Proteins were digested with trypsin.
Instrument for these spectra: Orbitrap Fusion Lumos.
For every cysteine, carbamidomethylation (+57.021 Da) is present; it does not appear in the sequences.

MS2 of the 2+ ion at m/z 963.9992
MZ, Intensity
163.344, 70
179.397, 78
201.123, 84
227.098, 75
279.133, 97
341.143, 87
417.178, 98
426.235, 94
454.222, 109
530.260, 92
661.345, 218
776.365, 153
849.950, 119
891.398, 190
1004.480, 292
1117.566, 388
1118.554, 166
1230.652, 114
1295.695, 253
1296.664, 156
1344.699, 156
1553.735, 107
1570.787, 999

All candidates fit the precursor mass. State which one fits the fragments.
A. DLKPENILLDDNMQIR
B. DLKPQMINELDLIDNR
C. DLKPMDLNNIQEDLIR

Answer: A

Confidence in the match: high, 99%
What each peak is: y(13) at 1570.79, y(9) at 1117.57, y(8) at 1004.48, y(5) at 661.35, y(7) at 891.40, y(11) at 1344.70, y(6) at 776.37, y(14)++ at 849.95, y(10) at 1230.65, PEN internal at 341.14, a(2) at 201.12